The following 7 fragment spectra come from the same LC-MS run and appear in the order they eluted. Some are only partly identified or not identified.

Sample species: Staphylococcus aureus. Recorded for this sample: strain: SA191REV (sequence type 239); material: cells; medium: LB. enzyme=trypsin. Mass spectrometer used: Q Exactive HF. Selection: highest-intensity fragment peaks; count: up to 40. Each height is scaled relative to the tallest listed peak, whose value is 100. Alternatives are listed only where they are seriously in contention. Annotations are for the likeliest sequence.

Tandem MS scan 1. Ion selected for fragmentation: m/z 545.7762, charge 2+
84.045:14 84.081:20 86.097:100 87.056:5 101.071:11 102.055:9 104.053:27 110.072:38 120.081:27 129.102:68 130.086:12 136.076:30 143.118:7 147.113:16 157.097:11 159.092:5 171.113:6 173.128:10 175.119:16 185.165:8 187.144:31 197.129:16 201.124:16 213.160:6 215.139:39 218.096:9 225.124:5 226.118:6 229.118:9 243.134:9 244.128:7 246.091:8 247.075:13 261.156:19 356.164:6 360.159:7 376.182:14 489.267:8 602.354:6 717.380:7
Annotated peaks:
y(1) +K 147.113
y(2) +N 261.156
y(3) +N[Deamidated] 376.182
y(4) +I 489.267
y(5) +I 602.354
y(6) +D 717.380
b(2) +EL 243.134
y(1)-H2O 129.102
y(1)-NH3 130.086
y(2)-NH3 244.128
b(2)-H2O 225.124
b(3)-H2O 356.164
a(1) 102.055
a(2) 215.139
DI-CO internal 201.124
DI internal 229.118
MD internal 247.075
LMD internal 360.159
Imm-E-H2O 84.045
Imm-K-NH3 84.081
Imm-L/I 86.097
Imm-N 87.056
Imm-M 104.053
Call: ELMDIIN[Deamidated]NK
Confidence: strong, 95%

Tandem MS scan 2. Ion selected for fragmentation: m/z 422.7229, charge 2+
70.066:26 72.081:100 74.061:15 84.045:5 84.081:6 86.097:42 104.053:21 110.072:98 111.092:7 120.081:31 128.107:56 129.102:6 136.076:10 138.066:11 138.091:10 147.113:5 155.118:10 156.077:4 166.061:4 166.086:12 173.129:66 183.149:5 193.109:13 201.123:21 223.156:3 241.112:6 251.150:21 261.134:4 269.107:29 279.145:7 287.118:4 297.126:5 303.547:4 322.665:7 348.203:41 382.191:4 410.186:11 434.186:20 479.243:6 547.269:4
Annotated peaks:
y(1) +F 166.086
y(2) +M 297.126
y(3) +H 434.186
y(4) +L 547.269
y(5)++ +P 322.665
b(2) +VT 201.123
a(2) 173.129
LH-CO internal 223.156
HM-CO internal 241.112
LH internal 251.150
HM internal 269.107
PLH internal 348.203
LHM internal 382.191
PLHM internal 479.243
Imm-P 70.066
Imm-V 72.081
Imm-T 74.061
Imm-L/I 86.097
Imm-M 104.053
Imm-H 110.072
Imm-F 120.081
Call: VTPLHMF
Confidence: moderate, 70%

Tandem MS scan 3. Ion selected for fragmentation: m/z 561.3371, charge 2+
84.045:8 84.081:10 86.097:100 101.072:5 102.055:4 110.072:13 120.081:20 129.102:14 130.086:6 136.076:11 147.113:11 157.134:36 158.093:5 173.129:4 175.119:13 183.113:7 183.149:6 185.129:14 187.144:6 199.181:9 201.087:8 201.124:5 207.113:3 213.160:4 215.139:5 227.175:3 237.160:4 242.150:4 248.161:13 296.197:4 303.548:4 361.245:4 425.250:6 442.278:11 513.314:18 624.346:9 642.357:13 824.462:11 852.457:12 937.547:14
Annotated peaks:
y(1) +R 175.119
y(4) +PIG 442.278
y(5) +A 513.314
y(6) +E 642.357
y(8) +S[Dehydrated]L 824.462
y(9) +L 937.547
b(2) +AI 185.129
y(1)-NH3 158.093
y(4)-NH3 425.250
y(6)-H2O 624.346
a(2) 157.134
LS[Dehydrated] internal 183.113
IL-CO internal 199.181
EA internal 201.087
IL internal 227.175
ILS[Dehydrated] internal 296.197
Imm-E-H2O 84.045
Imm-L/I 86.097
Imm-E 102.055
Call: AILS[Dehydrated]LEAPIGR
Confidence: strong, 85%

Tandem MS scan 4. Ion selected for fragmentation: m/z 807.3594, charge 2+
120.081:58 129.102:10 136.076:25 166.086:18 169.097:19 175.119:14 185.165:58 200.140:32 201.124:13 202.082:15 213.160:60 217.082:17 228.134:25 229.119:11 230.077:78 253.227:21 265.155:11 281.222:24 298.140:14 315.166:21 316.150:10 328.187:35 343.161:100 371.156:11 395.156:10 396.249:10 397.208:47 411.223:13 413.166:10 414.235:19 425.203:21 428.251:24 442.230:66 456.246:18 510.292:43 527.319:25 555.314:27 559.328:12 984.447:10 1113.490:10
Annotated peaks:
y(1) +F 166.086
b(9) 984.447
b(10) +E 1113.490
Imm-F 120.081
Call: MTLSHVEADEFSTF
Confidence: weak, 60%

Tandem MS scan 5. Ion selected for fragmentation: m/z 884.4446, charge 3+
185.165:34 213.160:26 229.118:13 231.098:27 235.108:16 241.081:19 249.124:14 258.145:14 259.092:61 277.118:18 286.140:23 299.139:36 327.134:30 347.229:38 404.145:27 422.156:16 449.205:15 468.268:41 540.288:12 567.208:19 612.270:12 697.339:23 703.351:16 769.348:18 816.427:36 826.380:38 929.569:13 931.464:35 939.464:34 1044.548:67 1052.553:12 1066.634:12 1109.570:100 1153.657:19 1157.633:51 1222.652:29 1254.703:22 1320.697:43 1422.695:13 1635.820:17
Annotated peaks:
y(3) +SLK 347.229
y(8) 929.569
y(9) +H 1066.634
y(10) +S 1153.657
y(11) +T 1254.703
b(2) +EE 259.092
b(3) +Y 422.156
b(6) +YAI 769.348
b(2)-H2O 241.081
b(3)-H2O 404.145
b(4)-H2O 567.208
a(2) 231.098
Call: EEYYAILDDGNLTSHLNELISLK at M+1
Confidence: moderate, 70%
Close rivals: EEYYAILDDGN[Deamidated]LTSHLNELISLK (very weak, 20%)

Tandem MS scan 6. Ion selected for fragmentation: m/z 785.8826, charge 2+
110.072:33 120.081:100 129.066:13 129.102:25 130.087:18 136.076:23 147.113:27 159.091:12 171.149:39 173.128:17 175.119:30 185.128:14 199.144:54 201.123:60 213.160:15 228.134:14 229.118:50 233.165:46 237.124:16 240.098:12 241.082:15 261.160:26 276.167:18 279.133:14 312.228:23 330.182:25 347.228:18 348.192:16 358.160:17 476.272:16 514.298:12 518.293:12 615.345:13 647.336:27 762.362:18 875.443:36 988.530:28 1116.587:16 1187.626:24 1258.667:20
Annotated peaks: nothing assigned
Call: unassigned

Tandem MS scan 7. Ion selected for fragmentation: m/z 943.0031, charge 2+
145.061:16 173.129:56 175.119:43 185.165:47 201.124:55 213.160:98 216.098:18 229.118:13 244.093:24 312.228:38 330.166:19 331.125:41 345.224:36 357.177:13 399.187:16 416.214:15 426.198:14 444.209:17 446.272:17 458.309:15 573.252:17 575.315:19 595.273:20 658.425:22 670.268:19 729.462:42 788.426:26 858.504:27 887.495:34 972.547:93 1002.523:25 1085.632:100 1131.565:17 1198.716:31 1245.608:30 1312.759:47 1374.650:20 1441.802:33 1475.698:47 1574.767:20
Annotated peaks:
y(1) +R 175.119
y(3) +AV 345.224
y(4) +I 458.309
y(6) +SL 658.425
y(7) +A 729.462
y(8) +E 858.504
y(9) +N 972.547
y(10) +L 1085.632
y(11) +L 1198.716
y(12) +N 1312.759
y(13) +E 1441.802
b(2) +SG 145.061
b(3) +A 216.098
b(4) +D 331.125
b(5) +L 444.209
b(6) +E 573.252
b(5)-H2O 426.198
b(7)-NH3 670.268
a(5) 416.214
SL-CO internal 173.129
SL internal 201.124
DL internal 229.118
EN internal 244.093
LEN internal 357.177
Call: SGADLENLLNEASLIAVR
Confidence: very strong, 99%